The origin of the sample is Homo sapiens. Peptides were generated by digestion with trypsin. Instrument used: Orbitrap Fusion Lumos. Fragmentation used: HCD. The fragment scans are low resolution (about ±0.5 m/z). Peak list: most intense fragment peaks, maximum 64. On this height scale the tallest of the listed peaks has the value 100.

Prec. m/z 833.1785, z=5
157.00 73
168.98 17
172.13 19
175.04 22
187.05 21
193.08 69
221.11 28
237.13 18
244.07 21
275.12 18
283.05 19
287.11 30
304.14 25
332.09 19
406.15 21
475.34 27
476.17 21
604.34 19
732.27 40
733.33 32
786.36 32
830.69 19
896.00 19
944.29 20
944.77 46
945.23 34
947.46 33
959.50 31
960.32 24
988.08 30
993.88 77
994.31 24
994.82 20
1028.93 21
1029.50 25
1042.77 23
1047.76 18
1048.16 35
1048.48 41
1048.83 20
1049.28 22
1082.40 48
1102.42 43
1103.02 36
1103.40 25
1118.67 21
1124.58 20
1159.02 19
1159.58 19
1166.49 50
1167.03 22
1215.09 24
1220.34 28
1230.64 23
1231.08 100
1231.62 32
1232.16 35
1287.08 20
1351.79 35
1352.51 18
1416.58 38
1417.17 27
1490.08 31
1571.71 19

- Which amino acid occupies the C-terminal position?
  It is arginine (R).

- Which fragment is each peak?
  175.04 is y1, 475.34 is y3, 604.34 is y4, 732.27 is y5, 959.50 is y7, 947.46 is y14++, 1028.93 is y15++, 1102.42 is y16++, 1166.49 is y17++, 1231.08 is y18++, 1287.08 is y19++, 1351.79 is y20++, 1048.16 is y23+++, 157.00 is b2, 172.13 is b4++, 1352.51 is b22++, 944.77 is y21+++ or b23+++, 993.88 is b24+++ or y22+++, 1416.58 is b23++ or y21++, 1490.08 is b24++ or y22++, 1571.71 is y23++ or b14-H2O, 960.32 is y7 isotope

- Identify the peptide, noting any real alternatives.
  GVEGYGNDQTYFEEIKQFYYRDEFSHQVQEWNR
Reliability: 99%

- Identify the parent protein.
  Transcription elongation factor SPT6 (SUPT6H, Q7KZ85), residues 675 to 707.